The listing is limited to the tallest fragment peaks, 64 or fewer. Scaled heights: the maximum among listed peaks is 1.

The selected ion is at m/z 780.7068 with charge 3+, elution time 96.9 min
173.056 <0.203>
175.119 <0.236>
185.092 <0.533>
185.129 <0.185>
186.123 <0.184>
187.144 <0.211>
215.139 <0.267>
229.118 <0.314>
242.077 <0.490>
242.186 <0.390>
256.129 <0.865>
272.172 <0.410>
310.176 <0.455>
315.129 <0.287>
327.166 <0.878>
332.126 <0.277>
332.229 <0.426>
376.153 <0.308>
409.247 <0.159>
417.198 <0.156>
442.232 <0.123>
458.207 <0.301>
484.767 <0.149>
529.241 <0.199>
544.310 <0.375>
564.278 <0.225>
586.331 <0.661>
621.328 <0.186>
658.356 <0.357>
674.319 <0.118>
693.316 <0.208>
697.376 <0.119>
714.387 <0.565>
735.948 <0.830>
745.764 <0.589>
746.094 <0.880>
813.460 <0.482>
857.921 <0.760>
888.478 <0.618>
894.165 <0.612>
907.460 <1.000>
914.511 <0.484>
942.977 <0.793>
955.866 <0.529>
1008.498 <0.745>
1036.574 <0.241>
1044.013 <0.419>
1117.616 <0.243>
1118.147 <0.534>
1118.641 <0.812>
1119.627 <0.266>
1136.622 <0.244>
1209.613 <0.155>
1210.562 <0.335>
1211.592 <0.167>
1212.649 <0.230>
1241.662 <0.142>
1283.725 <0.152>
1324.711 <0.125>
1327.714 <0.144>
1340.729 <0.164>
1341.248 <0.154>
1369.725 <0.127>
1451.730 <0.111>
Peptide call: DAQMMAQILKDMGITEYEPR
Chance of being right: 90%
Close rivals: -
Mods: none
Matched intensity: 12%
Cleavages seen: 8 of 19
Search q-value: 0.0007
Source protein: Transcription initiation factor TFIID subunit 9 (Taf9, Q8VI33)
Location: 15-34
Neutral mass: 2339.099 Da
Identified fragments:
- 175.119: y1
- 272.172: y2
- 564.278: y4
- 693.316: y5
- 907.460: y7
- 1210.562: y10
- 1451.730: y12
- 315.129: b3

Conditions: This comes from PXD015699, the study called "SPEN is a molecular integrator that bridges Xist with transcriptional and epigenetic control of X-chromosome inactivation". Sample species: Mus musculus. Sample conditions: material: nuclear extract; extract: GFP-trap immunoprecipitate. The enzyme used for digestion was trypsin. Measured on Q Exactive HF-X (HCD).